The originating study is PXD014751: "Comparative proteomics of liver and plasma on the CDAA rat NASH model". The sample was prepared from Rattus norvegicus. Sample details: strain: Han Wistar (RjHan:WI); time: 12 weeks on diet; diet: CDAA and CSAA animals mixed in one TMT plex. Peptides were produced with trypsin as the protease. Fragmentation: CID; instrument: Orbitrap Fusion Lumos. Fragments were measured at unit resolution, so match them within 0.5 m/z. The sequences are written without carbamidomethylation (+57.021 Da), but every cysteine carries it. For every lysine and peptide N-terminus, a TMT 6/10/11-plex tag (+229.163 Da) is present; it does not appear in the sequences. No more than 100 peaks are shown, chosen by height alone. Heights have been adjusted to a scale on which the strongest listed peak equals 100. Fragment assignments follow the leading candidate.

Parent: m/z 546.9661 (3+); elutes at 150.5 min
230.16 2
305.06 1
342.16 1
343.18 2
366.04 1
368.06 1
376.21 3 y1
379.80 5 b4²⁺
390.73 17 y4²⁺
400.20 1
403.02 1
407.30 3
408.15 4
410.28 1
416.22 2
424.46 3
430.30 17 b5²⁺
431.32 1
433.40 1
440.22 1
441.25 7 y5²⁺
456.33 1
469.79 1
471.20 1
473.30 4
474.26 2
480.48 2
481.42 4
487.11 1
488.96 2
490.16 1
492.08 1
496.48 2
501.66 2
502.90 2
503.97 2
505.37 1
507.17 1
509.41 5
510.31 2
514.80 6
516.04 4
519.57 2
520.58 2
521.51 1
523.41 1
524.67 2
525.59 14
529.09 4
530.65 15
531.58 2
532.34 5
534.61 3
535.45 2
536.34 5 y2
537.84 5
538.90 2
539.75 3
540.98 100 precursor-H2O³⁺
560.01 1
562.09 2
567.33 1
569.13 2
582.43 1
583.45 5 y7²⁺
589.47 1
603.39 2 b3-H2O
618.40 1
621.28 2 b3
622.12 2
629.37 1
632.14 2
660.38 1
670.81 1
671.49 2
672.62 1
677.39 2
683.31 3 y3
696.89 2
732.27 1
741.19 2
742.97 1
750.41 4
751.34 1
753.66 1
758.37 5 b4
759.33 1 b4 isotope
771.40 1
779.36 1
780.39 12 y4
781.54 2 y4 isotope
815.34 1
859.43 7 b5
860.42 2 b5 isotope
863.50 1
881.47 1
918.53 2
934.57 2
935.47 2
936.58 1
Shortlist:
- MIFHTPFCK: confident
Mods: only the fixed ones | Theoretical neutral mass: 1637.8828 Da | Mass error: -3.8 ppm | Share of listed intensity explained: 52% | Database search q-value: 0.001 | Protein match: Hydroxymethylglutaryl-CoA synthase, mitochondrial (Hmgcs2, P22791) | Specificity: one end was not made by the enzyme